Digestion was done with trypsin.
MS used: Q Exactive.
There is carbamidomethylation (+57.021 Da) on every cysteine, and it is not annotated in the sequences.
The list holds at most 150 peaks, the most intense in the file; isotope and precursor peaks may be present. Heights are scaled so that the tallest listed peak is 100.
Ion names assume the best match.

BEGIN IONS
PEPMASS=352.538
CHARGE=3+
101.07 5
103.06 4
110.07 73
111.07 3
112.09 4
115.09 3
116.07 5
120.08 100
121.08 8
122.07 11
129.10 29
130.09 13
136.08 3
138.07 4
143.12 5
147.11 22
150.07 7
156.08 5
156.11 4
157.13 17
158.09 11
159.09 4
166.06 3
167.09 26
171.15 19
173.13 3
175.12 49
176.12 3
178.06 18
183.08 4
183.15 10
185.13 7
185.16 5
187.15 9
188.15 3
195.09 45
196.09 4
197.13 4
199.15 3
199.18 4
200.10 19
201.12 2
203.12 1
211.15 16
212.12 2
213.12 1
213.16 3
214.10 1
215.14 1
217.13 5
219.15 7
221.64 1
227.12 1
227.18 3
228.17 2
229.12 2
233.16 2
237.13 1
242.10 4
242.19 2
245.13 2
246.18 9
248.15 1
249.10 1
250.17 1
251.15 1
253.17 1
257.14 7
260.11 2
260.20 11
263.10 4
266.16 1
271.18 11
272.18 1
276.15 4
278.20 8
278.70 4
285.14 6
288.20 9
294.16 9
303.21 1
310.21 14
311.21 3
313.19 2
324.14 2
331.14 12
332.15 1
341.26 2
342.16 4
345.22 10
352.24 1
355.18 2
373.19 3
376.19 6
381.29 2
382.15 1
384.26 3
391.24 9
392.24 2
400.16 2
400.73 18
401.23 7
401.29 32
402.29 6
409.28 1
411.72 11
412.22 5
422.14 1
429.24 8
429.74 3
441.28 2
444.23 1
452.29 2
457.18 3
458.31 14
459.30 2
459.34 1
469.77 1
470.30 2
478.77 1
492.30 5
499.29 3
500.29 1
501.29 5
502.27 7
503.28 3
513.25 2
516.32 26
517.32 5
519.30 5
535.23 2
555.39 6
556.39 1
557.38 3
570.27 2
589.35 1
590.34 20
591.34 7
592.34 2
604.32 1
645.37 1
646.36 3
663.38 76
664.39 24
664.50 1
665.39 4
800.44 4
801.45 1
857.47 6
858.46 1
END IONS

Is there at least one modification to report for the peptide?
No, there is none to report.

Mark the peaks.
175.12 y1
288.20 y2
401.29 y3
516.32 y4
663.38 y5
800.44 y6
400.73 y6^2
857.47 y7
429.24 y7^2
478.77 y8^2
199.15 b2
158.09 y1-NH3
271.18 y2-NH3
384.26 y3-NH3
499.29 y4-NH3
645.37 y5-H2O
646.36 y5-NH3
469.77 y8-H2O^2
171.15 a2
228.17 a3
167.09 int GH-CO
195.09 int GH
199.18 int LI-CO
201.12 int DL-CO
227.18 int LI
229.12 int DL
257.14 int HF-CO
263.10 int FD
285.14 int HF
294.16 int VGH
342.16 int GHF
376.19 int FDL
400.16 int HFD
513.25 int HFDL
110.07 Imm-H
112.09 Imm-R-NH3
120.08 Imm-F
111.07 Imm-H iso1
121.08 Imm-F iso1
176.12 y1 iso1
196.09 int GH iso1
401.23 y6^2 iso1
402.29 y3 iso1
429.74 y7^2 iso1
500.29 y4-NH3 iso1
517.32 y4 iso1
664.39 y5 iso1
665.39 y5 iso2
801.45 y6 iso1

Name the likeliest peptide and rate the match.
VVGHFDLIR (confidence 99%)

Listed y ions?
y1, y2, y3, y4, y5, y6, y7 and y8.

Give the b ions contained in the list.
b2.